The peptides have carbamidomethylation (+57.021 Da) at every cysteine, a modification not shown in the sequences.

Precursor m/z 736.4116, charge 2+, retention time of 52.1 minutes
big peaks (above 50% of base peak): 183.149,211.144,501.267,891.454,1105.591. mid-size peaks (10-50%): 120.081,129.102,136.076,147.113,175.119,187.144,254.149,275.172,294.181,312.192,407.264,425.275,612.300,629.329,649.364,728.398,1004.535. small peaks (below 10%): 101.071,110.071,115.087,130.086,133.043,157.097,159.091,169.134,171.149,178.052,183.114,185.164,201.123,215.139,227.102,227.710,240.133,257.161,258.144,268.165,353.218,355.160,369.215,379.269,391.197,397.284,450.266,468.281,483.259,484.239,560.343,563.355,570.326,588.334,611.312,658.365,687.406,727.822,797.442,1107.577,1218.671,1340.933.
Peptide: GVPLTIYVQPEQK
ID confidence: 0.99
Molecular formula: C68H110N16O20 | Calculated mass: 1470.8082 Da | Cleavages seen: 10 of 12 | Protein's organism: Felis catus | Observed mass: 1470.809 Da | Order not fixed by the main ion series: G1-V2, P10-E11
Peaks accounted for: 147.113 [y1]; 275.172 [y2]; 501.267 [y4]; 629.329 [y5]; 728.398 [y6]; 891.454 [y7]; 1004.535 [y8]; 1105.591 [y9]; 1218.671 [y10]; 658.365 [y11^2+]; 157.097 [b2]; 254.149 [b3]; 468.281 [b5]; 130.086 [y1-17]; 257.161 [y2-18]; 258.144 [y2-17]; 483.259 [y4-18]; 484.239 [y4-17]; 611.312 [y5-18]; 612.300 [y5-17]; 649.364 [y11-18^2+]; 450.266 [b5-18]; 563.355 [b6-18]; 129.102 [a2]; 183.149 [PL-28 internal]; 187.144 [LT-28 internal]; 211.144 [PL internal]; 215.139 [LT internal]; 227.102 [PE internal]; 294.181 [PLT-18 internal]; 312.192 [PLT internal]; 355.160 [QPE internal]; 391.197 [YVQ internal]; 425.275 [PLTI internal]; 687.406 [PLTIYV internal]; 101.071 [Q immonium]; 136.076 [Y immonium]

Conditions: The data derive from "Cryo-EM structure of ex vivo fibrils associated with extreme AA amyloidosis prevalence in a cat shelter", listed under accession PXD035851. In terms of species, the sample is from Felis catus. Experimental condition: strain: domestic short hair; material: kidney; health: AA amyloidosis with renal failure; setting: animal shelter. Digestion protease: trypsin. Data were collected with HCD fragmentation on Q Exactive.